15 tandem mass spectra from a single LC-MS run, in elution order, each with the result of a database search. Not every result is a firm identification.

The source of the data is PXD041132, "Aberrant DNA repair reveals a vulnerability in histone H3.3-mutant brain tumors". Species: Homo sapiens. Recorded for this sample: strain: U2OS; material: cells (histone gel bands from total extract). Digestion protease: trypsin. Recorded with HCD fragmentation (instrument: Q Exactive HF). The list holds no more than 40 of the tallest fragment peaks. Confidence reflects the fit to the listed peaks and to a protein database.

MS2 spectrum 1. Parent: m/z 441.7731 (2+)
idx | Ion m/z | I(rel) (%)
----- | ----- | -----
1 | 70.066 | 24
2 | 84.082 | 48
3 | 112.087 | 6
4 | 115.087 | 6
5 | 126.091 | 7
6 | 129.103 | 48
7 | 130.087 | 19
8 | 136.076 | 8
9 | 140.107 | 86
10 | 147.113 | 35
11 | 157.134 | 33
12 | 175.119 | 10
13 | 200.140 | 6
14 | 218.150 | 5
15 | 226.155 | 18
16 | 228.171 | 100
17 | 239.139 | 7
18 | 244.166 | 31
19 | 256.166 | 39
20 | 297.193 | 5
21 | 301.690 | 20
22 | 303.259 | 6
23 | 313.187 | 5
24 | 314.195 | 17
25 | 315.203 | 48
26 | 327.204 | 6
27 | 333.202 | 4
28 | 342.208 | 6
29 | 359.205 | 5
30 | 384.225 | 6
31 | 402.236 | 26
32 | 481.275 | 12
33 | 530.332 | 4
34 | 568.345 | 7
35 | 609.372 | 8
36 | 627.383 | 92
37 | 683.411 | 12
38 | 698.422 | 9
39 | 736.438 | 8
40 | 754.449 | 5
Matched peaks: 147.113 y1 | 218.150 y2 | 315.203 y3 | 402.236 y4 | 530.332 y5 | 627.383 y6 | 314.195 y6++ | 698.422 y7 | 256.166 b2 | 568.345 b5 | 333.202 b6++ | 736.438 b7 | 129.103 y1-H2O | 130.087 y1-NH3 | 200.140 y2-H2O | 297.193 y3-H2O | 384.225 y4-H2O | 609.372 y6-H2O | 239.139 b2-NH3 | 157.134 a1 | 228.171 a2 | 226.155 PK internal | 313.187 PKS internal | 481.275 PKSPA internal | 70.066 imm(P) | 84.082 imm(K-NH3)
ID: K[+56.0262]APKSPAK (75%) / [+56.0262]-KAPKSPAK (15%)
The fragments leave the site open.

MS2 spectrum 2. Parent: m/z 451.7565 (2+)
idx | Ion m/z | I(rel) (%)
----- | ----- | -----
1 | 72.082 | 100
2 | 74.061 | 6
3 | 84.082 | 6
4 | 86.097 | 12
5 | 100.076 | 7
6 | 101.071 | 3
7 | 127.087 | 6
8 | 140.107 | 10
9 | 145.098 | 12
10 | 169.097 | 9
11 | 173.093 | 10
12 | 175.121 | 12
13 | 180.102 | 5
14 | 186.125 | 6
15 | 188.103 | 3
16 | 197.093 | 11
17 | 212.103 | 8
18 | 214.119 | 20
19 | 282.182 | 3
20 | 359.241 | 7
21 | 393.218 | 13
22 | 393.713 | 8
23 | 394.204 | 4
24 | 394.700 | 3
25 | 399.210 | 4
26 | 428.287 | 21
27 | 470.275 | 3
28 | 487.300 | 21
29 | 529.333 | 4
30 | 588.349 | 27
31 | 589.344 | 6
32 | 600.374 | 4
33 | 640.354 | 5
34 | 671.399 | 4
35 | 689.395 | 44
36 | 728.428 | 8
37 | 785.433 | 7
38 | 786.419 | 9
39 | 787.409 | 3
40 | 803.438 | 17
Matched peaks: 175.121 y1 | 359.241 y2 | 487.300 y3 | 588.349 y4 | 689.395 y5 | 803.438 y6 | 214.119 b2 | 470.275 y3-NH3 | 785.433 y6-H2O | 786.419 y6-NH3 | 393.218 y6-H2O++ | 393.713 y6-NH3++ | 197.093 b2-NH3 | 186.125 a2 | 72.082 imm(V) | 74.061 imm(T) | 101.071 imm(Q)
ID: VNTTQK[+56.0262]R (90%)
Order not shown by the fragments: none

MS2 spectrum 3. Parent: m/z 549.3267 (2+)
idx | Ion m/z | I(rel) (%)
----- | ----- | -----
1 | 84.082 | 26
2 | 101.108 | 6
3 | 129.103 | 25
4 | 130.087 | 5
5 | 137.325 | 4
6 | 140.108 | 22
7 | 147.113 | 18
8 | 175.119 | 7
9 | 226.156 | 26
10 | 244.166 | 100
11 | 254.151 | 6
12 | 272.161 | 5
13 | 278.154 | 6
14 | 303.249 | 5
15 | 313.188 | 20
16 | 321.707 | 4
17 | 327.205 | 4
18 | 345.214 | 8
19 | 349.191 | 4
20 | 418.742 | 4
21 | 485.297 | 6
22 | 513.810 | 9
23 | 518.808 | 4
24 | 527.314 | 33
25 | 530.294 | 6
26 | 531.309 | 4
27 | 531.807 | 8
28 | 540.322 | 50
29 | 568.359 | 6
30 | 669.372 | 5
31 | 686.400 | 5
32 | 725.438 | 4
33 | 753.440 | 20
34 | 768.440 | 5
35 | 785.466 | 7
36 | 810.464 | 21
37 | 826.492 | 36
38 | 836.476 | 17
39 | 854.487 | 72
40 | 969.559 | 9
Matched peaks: 147.113 y1 | 244.166 y2 | 345.214 y3 | 530.294 y5 | 686.400 y6 | 785.466 y7 | 485.297 y8++ | 513.810 y9++ | 313.188 b3 | 568.359 b5 | 753.440 b7 | 854.487 b8 | 129.103 y1-H2O | 130.087 y1-NH3 | 226.156 y2-H2O | 327.205 y3-H2O | 669.372 y6-NH3 | 768.440 y7-NH3 | 836.476 b8-H2O | 418.742 b8-H2O++ | 826.492 a8 | 540.322 prec-H2O++ | 84.082 imm(K-NH3) | 101.108 imm(K)
ID: AGK[+56.0262]VRGQTPK (90%)
Order not shown by the fragments: G6-Q7

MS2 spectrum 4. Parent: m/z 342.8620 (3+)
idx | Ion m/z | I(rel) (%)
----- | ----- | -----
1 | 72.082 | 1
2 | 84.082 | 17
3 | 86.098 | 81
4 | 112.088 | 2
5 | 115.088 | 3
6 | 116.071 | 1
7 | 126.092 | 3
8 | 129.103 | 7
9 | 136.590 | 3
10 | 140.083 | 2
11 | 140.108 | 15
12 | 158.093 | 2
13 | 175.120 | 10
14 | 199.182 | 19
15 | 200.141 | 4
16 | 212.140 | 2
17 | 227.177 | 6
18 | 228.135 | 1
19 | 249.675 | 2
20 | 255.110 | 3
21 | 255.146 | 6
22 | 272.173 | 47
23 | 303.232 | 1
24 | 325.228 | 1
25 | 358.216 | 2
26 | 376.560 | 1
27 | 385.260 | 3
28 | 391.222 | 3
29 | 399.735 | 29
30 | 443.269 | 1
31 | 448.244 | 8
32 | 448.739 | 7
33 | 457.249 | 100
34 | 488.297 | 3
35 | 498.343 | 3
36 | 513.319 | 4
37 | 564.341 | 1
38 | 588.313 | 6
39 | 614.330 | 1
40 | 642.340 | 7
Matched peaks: 175.120 y1 | 272.173 y2 | 136.590 y2++ | 513.319 y4 | 399.735 y6++ | 457.249 y7++ | 158.093 y1-NH3 | 255.146 y2-NH3 | 391.222 y6-NH3++ | 448.244 y7-H2O++ | 448.739 y7-NH3++ | 86.098 imm(L/I) | 112.088 imm(R-NH3)
ID: IDREGK[+56.0262]PR (90%)
Order not shown by the fragments: R3-E4, G5-K6

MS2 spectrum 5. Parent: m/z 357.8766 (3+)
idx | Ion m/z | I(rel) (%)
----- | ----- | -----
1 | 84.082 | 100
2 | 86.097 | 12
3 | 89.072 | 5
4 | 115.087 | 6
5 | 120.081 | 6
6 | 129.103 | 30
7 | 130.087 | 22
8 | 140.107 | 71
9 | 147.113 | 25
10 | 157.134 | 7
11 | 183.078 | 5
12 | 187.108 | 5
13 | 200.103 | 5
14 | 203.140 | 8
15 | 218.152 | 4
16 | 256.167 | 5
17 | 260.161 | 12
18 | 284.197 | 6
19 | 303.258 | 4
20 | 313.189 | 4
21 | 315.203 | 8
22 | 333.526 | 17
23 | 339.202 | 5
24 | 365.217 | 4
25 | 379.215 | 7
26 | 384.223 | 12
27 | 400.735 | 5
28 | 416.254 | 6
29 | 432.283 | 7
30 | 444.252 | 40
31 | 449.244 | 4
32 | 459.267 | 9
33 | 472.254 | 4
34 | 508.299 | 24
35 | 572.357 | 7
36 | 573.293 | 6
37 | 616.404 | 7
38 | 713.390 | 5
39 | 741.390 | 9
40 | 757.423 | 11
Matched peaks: 147.113 y1 | 218.152 y2 | 315.203 y3 | 416.254 y4 | 400.735 y7++ | 444.252 y8++ | 757.423 b6 | 379.215 b6++ | 129.103 y1-H2O | 130.087 y1-NH3 | 157.134 a1 | 472.254 SIRD internal | 84.082 imm(K-NH3) | 86.097 imm(L/I)
ID: K[+56.0262]SIRDTPAK (70%) / [+56.0262]-KSIRDTPAK (15%)
The fragments leave the site open.

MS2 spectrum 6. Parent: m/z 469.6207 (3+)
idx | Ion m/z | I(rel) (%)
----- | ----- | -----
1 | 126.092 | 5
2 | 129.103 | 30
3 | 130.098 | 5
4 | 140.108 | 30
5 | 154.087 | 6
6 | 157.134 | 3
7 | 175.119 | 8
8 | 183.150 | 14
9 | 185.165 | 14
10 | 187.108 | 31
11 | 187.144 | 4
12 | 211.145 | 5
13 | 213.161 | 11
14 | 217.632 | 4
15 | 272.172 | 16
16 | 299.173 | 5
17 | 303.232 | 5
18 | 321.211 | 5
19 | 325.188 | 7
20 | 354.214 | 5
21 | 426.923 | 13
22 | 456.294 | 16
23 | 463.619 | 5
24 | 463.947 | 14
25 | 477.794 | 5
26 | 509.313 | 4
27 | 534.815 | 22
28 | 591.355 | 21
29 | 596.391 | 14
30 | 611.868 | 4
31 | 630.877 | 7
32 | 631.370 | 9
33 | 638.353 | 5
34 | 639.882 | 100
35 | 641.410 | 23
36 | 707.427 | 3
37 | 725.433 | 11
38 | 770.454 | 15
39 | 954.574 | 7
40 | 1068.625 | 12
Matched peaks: 175.119 y1 | 272.172 y2 | 456.294 y3 | 641.410 y5 | 321.211 y5++ | 770.454 y6 | 954.574 y7 | 477.794 y7++ | 1068.625 y8 | 534.815 y8++ | 591.355 y9++ | 639.882 y10++ | 426.923 y10+++ | 630.877 y10-H2O++ | 631.370 y10-NH3++ | 463.619 prec-H2O+++ | 463.947 prec-NH3+++ | 183.150 PL-CO internal | 211.145 PL internal | 299.173 NK[+56.0262] internal | 325.188 PLN internal | 509.313 PLNK[+56.0262] internal | 638.353 PLNK[+56.0262]E internal
ID: KPLNK[+56.0262]EGKK[+56.0262]PR (85%) / none of these (15%)
Order not shown by the fragments: G7-K8

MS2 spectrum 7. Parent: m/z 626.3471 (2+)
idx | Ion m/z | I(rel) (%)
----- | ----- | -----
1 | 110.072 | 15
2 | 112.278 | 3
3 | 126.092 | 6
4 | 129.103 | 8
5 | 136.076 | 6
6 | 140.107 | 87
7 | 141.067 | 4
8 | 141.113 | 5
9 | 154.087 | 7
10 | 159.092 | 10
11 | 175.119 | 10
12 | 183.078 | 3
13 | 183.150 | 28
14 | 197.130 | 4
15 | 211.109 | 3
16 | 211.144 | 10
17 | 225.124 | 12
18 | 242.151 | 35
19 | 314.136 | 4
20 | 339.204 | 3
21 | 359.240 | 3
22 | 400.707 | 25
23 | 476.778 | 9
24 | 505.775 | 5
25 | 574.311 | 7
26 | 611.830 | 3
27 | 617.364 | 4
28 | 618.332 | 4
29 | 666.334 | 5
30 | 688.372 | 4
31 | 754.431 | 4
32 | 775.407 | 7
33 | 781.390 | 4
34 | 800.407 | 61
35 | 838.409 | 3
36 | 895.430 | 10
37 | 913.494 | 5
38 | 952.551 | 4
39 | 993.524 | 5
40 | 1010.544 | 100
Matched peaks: 175.119 y1 | 574.311 y4 | 800.407 y6 | 400.707 y6++ | 913.494 y7 | 1010.544 y8 | 505.775 y8++ | 242.151 b2 | 339.204 b3 | 993.524 y8-NH3 | 225.124 b2-NH3 | 183.150 PL-CO internal | 211.144 PL internal | 110.072 imm(H) | 136.076 imm(Y)
ID: GK[+56.0262]PLPEYHVR (85%) / none of these (15%)
Order not shown by the fragments: G1-K2, P5-E6, Y7-V9

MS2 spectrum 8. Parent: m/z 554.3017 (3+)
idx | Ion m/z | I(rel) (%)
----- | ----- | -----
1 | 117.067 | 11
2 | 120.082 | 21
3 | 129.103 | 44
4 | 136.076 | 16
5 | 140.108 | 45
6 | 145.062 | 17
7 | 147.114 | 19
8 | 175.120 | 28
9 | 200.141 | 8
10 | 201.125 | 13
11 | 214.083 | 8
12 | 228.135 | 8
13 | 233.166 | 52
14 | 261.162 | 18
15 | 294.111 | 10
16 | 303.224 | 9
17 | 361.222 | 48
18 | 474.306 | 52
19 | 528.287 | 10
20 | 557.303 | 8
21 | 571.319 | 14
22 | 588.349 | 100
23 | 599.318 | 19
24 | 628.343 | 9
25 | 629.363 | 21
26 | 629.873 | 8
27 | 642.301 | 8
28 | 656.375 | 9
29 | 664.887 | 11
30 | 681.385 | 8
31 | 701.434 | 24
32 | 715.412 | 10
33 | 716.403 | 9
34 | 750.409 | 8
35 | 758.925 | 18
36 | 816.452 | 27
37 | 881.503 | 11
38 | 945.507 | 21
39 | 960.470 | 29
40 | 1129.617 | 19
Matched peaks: 175.120 y1 | 361.222 y3 | 474.306 y4 | 588.349 y5 | 701.434 y6 | 945.507 y8 | 1129.617 y9 | 629.363 y10++ | 664.887 y11++ | 715.412 y12++ | 758.925 y13++ | 145.062 b2 | 716.403 b7 | 960.470 b9 | 571.319 y5-NH3 | 656.375 y11-NH3++ | 750.409 y13-NH3++ | 214.083 b3-H2O | 117.067 a2 | 200.141 AK internal | 201.125 LS internal | 228.135 IN internal
ID: GSSTAKK[+56.0262]EDINLSVR (80%) / GSSTAK[+56.0262]KEDINLSVR (10%)
The fragments leave the site open.

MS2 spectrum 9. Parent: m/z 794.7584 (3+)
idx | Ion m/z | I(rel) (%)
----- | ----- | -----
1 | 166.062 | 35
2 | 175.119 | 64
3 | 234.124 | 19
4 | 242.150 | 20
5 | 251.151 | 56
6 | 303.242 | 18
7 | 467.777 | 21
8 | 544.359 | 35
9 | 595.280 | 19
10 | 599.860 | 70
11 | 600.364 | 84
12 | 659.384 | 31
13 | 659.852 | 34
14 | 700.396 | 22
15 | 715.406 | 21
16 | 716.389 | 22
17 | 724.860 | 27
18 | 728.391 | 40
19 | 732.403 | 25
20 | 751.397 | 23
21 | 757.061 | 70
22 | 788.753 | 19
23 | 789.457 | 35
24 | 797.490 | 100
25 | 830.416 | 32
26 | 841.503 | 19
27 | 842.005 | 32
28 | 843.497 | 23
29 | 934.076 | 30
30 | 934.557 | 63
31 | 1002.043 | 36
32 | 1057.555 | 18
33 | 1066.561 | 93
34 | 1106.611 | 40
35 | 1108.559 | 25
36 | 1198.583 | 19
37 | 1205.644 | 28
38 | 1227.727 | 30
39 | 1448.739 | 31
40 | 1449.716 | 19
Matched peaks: 175.119 y1 | 797.490 y7 | 934.557 y8 | 467.777 y8++ | 1106.611 y10 | 1002.043 y17++ | 1066.561 y18++ | 757.061 y19+++ | 251.151 b2 | 1205.644 b9 | 1448.739 b12 | 724.860 b12++ | 1057.555 y18-H2O++ | 788.753 prec-H2O+++
ID: IHENEK[+56.0262]RLEAGDHPVELLAR (40%) / none of these (60%)

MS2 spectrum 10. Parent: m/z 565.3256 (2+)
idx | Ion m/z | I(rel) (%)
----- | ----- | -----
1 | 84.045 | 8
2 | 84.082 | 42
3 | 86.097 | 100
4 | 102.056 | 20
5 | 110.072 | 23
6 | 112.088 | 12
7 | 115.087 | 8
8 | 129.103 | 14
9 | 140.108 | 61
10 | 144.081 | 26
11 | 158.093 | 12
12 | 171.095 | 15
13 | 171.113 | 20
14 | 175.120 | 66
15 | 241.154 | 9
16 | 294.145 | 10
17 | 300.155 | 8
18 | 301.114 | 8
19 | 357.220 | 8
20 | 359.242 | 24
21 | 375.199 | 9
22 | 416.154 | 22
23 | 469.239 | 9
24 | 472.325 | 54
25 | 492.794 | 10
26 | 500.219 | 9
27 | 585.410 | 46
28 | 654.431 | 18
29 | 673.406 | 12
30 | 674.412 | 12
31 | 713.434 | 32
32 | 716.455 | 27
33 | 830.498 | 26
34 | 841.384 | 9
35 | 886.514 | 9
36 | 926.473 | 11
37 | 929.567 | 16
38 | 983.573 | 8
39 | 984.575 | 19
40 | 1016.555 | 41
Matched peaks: 175.120 y1 | 359.242 y2 | 472.325 y3 | 585.410 y4 | 716.455 y5 | 830.498 y6 | 1016.555 y8 | 171.113 b2 | 300.155 b3 | 158.093 y1-NH3 | 301.114 GEN internal | 84.045 imm(E-H2O) | 86.097 imm(L/I) | 102.056 imm(E) | 112.088 imm(R-NH3)
ID: LGENMILK[+56.0262]R (90%)
Order not shown by the fragments: none

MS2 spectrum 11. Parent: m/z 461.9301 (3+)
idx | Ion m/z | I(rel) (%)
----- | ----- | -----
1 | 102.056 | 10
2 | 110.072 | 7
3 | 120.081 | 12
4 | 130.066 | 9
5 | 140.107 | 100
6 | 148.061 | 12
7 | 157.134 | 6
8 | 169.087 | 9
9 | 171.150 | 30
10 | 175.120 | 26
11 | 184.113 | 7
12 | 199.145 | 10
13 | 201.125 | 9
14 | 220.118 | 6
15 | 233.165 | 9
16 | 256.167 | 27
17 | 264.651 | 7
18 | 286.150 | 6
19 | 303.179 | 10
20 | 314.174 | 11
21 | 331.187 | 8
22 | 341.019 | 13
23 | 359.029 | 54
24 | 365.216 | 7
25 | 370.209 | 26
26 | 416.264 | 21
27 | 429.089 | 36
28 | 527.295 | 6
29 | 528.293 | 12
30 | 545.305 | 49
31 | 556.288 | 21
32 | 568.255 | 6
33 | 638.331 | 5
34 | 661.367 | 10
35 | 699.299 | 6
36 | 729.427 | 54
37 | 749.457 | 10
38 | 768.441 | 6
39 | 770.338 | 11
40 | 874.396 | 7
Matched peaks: 175.120 y1 | 303.179 y2 | 416.264 y3 | 545.305 y4 | 729.427 y5 | 365.216 y5++ | 256.167 b2 | 370.209 b3 | 556.288 b4 | 286.150 y2-NH3 | 527.295 y4-H2O | 638.331 b5-NH3 | 528.293 a4 | 102.056 imm(E)
ID: AK[+56.0262]NWVK[+56.0262]ELQR (90%)
Order not shown by the fragments: A1-K2

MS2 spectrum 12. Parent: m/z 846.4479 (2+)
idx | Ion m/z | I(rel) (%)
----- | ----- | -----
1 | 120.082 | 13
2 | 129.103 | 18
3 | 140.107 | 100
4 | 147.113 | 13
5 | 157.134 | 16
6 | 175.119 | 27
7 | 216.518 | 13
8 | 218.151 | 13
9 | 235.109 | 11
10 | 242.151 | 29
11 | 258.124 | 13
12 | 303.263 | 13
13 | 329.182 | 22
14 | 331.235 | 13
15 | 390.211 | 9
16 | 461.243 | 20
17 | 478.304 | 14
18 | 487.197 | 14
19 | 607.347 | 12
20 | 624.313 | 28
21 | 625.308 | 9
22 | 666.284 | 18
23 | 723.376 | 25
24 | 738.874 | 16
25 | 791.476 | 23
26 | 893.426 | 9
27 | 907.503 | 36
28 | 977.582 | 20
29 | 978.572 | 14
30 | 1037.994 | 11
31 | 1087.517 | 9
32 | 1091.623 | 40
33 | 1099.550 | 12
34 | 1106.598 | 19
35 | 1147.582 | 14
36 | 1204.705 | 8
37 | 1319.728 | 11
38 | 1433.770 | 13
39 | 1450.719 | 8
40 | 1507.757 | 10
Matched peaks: 147.113 y1 | 218.151 y2 | 331.235 y3 | 478.304 y4 | 607.347 y5 | 791.476 y6 | 1507.757 y13 | 242.151 b2 | 329.182 b3 | 129.103 y1-H2O | 157.134 a1 | 461.243 K[+56.0262]EF internal | 120.082 imm(F)
ID: K[+56.0262]GSEQESVK[+56.0262]EFLAK (90%)
Order not shown by the fragments: E4-V8

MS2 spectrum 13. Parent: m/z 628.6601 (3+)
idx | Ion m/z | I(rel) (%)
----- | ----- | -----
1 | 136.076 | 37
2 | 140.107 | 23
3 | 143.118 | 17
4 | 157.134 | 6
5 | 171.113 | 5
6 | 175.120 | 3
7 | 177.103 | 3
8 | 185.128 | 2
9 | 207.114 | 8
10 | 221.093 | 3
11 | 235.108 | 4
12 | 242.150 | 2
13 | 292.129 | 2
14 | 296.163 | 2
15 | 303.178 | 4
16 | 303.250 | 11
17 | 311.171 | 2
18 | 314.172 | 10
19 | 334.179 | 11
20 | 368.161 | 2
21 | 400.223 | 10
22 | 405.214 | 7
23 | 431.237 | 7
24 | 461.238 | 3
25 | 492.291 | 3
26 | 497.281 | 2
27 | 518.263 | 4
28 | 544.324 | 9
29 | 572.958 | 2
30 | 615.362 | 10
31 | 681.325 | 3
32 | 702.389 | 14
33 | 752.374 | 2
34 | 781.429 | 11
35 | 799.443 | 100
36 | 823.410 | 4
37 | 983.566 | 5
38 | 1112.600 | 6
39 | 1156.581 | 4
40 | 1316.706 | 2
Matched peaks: 175.120 y1 | 303.178 y2 | 431.237 y3 | 544.324 y4 | 615.362 y5 | 702.389 y6 | 799.443 y7 | 400.223 y7++ | 983.566 y8 | 492.291 y8++ | 1112.600 y9 | 1316.706 y11 | 171.113 b2 | 334.179 b3 | 405.214 b4 | 781.429 y7-H2O | 143.118 a2 | 157.134 AI-CO internal | 185.128 AI internal | 207.114 YA-CO internal | 221.093 YG internal | 235.108 YA internal | 242.150 IQ internal | 292.129 AYG internal | 296.163 EK[+56.0262]-H2O internal | 314.172 EK[+56.0262] internal | 368.161 YGF internal | 461.238 FEK[+56.0262] internal | 518.263 GFEK[+56.0262] internal | 136.076 imm(Y)
ID: GIYAYGFEK[+56.0262]PSAIQQR (90%)
Order not shown by the fragments: G1-I2, G6-F7

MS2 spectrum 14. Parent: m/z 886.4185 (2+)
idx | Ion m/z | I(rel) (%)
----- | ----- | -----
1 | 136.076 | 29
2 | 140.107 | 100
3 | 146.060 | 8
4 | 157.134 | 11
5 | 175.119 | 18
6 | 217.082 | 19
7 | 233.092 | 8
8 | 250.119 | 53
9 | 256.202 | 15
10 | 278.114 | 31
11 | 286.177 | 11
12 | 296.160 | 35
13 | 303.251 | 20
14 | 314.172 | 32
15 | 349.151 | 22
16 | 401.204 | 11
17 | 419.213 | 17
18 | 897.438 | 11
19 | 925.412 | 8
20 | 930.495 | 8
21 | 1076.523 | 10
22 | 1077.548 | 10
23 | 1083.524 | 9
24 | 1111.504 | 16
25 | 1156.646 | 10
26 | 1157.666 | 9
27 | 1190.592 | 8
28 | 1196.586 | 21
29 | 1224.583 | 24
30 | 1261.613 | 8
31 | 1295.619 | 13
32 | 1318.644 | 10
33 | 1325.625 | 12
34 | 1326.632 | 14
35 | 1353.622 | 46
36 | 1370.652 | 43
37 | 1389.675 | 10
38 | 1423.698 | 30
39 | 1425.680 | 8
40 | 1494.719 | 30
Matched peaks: 419.213 y3 | 1295.619 y9 | 1423.698 y11 | 1494.719 y12 | 278.114 b2 | 349.151 b3 | 925.412 b8 | 1111.504 b9 | 1224.583 b10 | 1353.622 b11 | 217.082 y2-H2O | 401.204 y3-H2O | 250.119 a2 | 1196.586 a10 | 1325.625 a11 | 286.177 EK[+56.0262]-CO internal | 296.160 EK[+56.0262]-H2O internal | 314.172 EK[+56.0262] internal | 136.076 imm(Y) | 1326.632 a11 isotope
ID: NYAGAYREWLEK[+56.0262]ES (90%)
Order not shown by the fragments: N1-Y2, G4-A5, Y6-E8, K12-S14

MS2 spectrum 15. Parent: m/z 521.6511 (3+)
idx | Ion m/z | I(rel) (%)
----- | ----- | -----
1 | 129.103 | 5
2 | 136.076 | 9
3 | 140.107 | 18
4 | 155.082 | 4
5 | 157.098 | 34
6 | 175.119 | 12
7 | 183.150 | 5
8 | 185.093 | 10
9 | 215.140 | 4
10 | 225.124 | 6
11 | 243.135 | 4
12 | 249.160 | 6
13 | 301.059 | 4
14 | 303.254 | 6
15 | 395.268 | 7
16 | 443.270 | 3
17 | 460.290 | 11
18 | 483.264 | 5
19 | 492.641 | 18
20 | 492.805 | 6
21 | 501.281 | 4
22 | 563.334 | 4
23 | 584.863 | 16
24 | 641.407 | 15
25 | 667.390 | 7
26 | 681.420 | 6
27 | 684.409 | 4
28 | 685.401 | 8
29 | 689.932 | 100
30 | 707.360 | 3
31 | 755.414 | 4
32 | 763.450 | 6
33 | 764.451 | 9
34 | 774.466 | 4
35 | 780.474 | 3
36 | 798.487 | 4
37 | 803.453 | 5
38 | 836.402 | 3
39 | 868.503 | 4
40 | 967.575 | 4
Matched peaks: 175.119 y1 | 443.270 y7++ | 492.805 y8++ | 584.863 y9++ | 641.407 y10++ | 689.932 y11++ | 460.290 y11+++ | 492.641 y12+++ | 185.093 b2 | 755.414 y6-NH3 | 868.503 y7-NH3 | 967.575 y8-NH3 | 681.420 y11-NH3++ | 157.098 a2 | 395.268 PLK[+56.0262] internal
ID: SPPLK[+56.0262]VLAEQLRR (90%)
Order not shown by the fragments: L7-R12